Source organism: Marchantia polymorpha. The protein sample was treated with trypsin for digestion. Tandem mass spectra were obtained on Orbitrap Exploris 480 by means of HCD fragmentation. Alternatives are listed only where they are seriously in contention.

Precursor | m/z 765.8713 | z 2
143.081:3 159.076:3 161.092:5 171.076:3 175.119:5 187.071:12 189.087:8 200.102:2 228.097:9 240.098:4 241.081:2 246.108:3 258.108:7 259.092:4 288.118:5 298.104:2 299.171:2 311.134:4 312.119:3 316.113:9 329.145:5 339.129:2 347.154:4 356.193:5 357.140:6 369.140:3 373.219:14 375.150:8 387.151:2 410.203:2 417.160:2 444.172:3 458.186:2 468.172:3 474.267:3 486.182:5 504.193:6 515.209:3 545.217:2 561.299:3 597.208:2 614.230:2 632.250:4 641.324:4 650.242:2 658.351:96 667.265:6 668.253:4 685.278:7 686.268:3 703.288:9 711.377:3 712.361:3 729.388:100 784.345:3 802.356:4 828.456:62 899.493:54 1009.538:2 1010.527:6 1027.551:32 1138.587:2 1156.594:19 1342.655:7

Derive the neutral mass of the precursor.
Neutral mass = 2 × (m/z − 1.00728) = 1529.728 Da.

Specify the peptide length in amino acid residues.
It contains 15 residues.

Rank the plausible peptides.
STGEEQAVAPSTPTR 0.99

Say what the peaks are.
int. TG: 159.076
a2: 161.092
b2-H2O: 171.076
y1: 175.119
int. GE: 187.071
b2: 189.087
int. QA: 200.102
b3-H2O: 228.097
int. EQ-H2O: 240.098
int. EE-H2O: 241.081
b3: 246.108
int. EQ: 258.108
int. EE: 259.092
int. TGE: 288.118
int. GEE-H2O: 298.104
int. QAV: 299.171
int. EQA-H2O: 311.134
int. GEE: 316.113
int. EQA: 329.145
a4: 347.154
y3-NH3: 356.193
b4-H2O: 357.140
int. EEQ-H2O: 369.140
y3: 373.219
b4: 375.150
int. EEQ: 387.151
int. TGEE: 417.160
int. GEEQ: 444.172
int. EEQA: 458.186
y4: 474.267
b5-H2O: 486.182
b5: 504.193
y5: 561.299
b6: 632.250
y6-NH3: 641.324
y6: 658.351
b7-H2O: 685.278
b7-NH3: 686.268
b7: 703.288
y7-H2O: 711.377
y7-NH3: 712.361
y7: 729.388
b8-H2O: 784.345
b8: 802.356
y8: 828.456
y9: 899.493
y10-H2O: 1009.538
y10-NH3: 1010.527
y10: 1027.551
y11-H2O: 1138.587
y11: 1156.594
y13: 1342.655

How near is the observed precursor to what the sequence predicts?
The expected m/z is 765.8734, making the error -2.7 ppm.